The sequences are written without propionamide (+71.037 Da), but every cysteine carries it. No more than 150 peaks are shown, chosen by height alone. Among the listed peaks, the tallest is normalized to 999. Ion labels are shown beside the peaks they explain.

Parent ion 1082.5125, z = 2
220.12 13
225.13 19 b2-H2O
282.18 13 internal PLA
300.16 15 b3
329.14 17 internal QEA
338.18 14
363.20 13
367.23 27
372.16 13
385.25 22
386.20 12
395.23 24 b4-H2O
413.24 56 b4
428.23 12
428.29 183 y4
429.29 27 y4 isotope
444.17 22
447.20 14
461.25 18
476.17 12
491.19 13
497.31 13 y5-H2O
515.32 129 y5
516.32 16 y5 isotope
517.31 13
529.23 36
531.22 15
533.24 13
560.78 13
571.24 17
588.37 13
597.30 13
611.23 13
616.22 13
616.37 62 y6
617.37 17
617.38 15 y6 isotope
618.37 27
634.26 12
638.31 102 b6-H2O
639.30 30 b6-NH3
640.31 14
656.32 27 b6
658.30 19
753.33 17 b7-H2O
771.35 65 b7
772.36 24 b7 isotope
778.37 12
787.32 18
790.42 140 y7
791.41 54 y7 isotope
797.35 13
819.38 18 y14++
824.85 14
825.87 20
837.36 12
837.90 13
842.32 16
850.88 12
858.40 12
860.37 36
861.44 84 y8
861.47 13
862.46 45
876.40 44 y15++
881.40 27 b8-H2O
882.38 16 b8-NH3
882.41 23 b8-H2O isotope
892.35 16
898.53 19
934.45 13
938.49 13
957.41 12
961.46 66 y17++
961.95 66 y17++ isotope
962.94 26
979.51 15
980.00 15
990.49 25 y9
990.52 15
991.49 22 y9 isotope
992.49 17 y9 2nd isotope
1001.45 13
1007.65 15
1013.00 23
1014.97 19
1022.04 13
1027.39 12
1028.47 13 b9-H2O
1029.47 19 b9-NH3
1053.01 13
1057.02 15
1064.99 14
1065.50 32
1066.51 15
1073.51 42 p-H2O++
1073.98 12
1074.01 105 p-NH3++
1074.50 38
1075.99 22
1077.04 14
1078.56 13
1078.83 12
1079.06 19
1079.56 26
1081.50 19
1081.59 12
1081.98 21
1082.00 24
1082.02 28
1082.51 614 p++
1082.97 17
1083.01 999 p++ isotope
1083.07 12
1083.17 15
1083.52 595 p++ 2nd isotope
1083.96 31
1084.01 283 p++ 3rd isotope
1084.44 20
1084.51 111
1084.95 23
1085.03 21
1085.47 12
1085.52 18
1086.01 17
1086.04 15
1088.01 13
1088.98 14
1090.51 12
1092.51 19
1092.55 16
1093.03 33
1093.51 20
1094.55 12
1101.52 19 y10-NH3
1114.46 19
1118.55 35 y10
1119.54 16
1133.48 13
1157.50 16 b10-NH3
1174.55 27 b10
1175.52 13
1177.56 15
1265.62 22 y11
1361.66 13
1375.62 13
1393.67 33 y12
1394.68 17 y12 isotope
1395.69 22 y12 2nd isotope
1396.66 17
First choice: EIGINEDQFQEACTSPLAK [firm]
Mods: only the fixed ones; Calculated monoisotopic mass: 2163.0154 Da; Error: -2.3 ppm; Cleavages seen: 14 of 18; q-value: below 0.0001; From protein: Cilia- and flagella-associated protein 36 (CFAP36, Q96G28); Residues: 71-89; Organism: Homo sapiens; Precursor neutral mass: 2163.010 Da

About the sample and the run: Species of origin: Homo sapiens. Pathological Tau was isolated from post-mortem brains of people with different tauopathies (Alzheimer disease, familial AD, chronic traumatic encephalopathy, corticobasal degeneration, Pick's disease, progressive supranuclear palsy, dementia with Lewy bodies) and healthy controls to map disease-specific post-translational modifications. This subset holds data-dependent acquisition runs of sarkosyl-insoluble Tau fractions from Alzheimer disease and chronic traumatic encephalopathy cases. Experimental condition: material: cerebral cortex; clinical group: chronic traumatic encephalopathy; extract: sarkosyl-insoluble fraction. The peptides result from digestion with trypsin. Acquisition instrument: timsTOF Pro.